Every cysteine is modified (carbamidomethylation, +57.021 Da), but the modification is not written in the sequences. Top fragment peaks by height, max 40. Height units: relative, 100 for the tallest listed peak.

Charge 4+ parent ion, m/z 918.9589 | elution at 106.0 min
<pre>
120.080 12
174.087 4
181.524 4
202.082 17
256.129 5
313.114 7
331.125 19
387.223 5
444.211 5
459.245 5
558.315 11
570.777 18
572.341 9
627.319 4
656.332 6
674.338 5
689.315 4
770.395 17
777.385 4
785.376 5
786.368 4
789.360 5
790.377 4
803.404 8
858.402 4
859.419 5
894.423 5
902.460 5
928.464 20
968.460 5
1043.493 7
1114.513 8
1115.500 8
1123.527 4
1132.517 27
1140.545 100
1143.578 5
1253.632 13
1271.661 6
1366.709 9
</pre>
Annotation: 459.25: y3 +HFR, 558.32: y4 +V, 770.40: y6 +PD, 928.46: y8 +GT, 1043.49: y9 +D, 1140.55: y10 +P, 570.78: y10++, 1253.63: y11 +L, 627.32: y11++, 1366.71: y12 +L, 202.08: b2 +NS, 331.13: b3 +E, 444.21: b4 +I, 1132.52: b10, 785.38: b15++, 894.42: b17++ +FA, 1123.53: y10-NH3, 313.11: b3-H2O, 1114.51: b10-H2O, 174.09: a2, 256.13: int GTP, 387.22: int SSVL, 120.08: F immonium
Interpretation: NSEITESNKEPPSVGFAFVSSVLLPDGTPDVHFR (confidence 0.90)
Monoisotopic mass: 3671.8108 Da
Precursor error: -1.2 ppm
Matched intensity: 79%
Species: Pisum sativum
Neutral mass: 3671.806 Da

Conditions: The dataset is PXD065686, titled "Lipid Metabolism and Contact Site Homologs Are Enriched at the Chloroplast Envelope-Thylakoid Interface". This sample is of Lathyrus oleraceus origin. Proteolysis was carried out with trypsin. Spectrometer: Orbitrap Eclipse.